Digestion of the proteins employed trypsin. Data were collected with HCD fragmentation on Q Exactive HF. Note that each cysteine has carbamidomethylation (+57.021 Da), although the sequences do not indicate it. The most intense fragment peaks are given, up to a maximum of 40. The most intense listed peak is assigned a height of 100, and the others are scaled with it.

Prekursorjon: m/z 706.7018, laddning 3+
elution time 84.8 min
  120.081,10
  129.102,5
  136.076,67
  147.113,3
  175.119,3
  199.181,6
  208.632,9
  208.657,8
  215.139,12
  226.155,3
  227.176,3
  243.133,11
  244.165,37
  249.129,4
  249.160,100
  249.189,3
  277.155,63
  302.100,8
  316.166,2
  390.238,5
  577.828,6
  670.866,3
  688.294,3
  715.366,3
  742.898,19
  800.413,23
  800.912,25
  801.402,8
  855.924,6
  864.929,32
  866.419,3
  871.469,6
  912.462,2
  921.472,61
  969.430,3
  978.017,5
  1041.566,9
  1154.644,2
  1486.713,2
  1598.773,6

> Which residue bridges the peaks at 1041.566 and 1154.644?
They sit 113.078 apart, and that matches leucine or isoleucine (L/I) (residue mass 113.084).

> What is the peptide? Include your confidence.
YLLEDGSWIAVRPSGTEPK
Reliability: 0.99

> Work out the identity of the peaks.
y1-H2O: 129.102
imm Y: 136.076
y1: 147.113
int. LL-CO: 199.181
int. LE-CO: 215.139
y2-H2O: 226.155
int. LL: 227.176
int. LE: 243.133
y2: 244.165
a2: 249.160
b2: 277.155
int. EDG: 302.100
b3: 390.238
y11^2+: 577.828
y12^2+: 670.866
y7: 715.366
y14^2+: 742.898
y15^2+: 800.413
y15^2+ isotope: 800.912
y16-H2O^2+: 855.924
y16^2+: 864.929
y8: 871.469
y17-H2O^2+: 912.462
y17^2+: 921.472
y18^2+: 978.017
y10: 1041.566
y11: 1154.644